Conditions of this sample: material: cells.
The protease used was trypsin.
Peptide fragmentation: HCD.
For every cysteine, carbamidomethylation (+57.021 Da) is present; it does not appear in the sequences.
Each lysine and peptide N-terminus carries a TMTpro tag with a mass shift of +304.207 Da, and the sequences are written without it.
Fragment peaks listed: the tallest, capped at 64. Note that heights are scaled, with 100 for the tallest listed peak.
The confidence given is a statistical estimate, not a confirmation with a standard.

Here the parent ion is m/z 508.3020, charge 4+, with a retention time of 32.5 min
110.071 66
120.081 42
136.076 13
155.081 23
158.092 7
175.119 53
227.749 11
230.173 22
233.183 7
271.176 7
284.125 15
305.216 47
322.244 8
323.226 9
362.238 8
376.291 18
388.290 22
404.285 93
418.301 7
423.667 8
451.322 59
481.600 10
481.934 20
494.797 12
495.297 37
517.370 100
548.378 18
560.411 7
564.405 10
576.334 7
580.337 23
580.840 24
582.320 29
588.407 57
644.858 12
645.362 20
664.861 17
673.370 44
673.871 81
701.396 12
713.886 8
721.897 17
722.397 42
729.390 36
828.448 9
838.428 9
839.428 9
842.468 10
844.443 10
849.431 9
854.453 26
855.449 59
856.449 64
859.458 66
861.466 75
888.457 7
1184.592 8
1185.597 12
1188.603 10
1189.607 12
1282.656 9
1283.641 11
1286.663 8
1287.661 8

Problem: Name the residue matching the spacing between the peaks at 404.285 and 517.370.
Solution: Difference 113.085, in line with leucine or isoleucine (L/I) (residue mass 113.084).

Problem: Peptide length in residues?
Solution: It has 13 residues.

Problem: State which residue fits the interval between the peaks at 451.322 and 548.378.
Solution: Observed 97.056, residue mass 97.053, matched to proline (P).

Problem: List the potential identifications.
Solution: VLAPGEFGNHRPK
Estimated probability: 99%
Other contenders: none found

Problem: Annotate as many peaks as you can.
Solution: y1+ +K 451.322, y2+ +P 548.378, y7++ 580.337, y8++ +E 644.858, y9++ +G 673.370, y10++ +P 721.897, y10+++ 481.600, b1+ +V 404.285, b2+ +L 517.370, b3+ +A 588.407, y9-NH3++ 664.861, a1+ 376.291, a3+ 560.411, internal PGE 284.125, imm(H) 110.071, imm(F) 120.081, intact tag 305.216, y7++ M+1 580.840

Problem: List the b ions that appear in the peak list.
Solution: b1, b2 and b3.

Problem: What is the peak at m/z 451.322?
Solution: That's y1+ at m/z 451.322, in other words the last residue (K), charge 1+.